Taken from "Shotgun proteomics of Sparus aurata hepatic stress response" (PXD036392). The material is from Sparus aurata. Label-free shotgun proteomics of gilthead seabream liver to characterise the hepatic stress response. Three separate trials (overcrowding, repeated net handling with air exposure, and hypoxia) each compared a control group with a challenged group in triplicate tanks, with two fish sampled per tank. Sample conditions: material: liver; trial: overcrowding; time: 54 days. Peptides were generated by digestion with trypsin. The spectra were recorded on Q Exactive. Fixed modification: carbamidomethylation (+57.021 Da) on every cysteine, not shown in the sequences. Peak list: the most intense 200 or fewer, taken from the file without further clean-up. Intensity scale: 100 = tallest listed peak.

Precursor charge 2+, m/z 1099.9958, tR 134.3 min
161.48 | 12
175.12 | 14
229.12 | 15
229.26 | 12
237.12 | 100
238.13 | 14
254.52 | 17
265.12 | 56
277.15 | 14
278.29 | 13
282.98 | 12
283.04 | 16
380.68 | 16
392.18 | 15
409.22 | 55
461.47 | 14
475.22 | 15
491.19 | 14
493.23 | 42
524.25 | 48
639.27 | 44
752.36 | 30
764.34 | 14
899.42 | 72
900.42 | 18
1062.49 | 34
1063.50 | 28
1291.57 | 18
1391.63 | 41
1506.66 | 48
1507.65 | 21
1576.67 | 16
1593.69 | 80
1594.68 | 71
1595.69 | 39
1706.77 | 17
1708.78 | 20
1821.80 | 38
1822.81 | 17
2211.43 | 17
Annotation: 175.12: y1, 409.22: y3, 524.25: y4, 639.27: y5, 752.36: y6, 899.42: y7, 1062.49: y8, 1391.63: y11, 1506.66: y12, 1593.69: y13, 1706.77: y14, 1821.80: y15, 265.12: b2, 493.23: b4, 475.22: b4-H2O, 237.12: a2, 229.12: int LD, 277.15: int YL, 392.18: int YLD, 238.13: a2 iso1, 900.42: y7 iso1, 1063.50: y8 iso1, 1507.65: y12 iso1, 1594.68: y13 iso1, 1595.69: y13 iso2, 1822.81: y15 iso1
Ranking:
* TYLDLSDTNNYFIDDYAR	0.99
Mods: none
Calculated mass: 2197.9804 Da
Error: -1.5 ppm
Backbone bonds with an ion: 13 of 17
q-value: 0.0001
From protein: UDP-glucose ceramide glucosyltransferase-like 1 (UGGT1, A0A671YMB6)
Species: Sparus aurata
Precursor neutral mass: 2197.977 Da
Order not shown by the fragments: T1-Y2, T8-N10, Y16-A17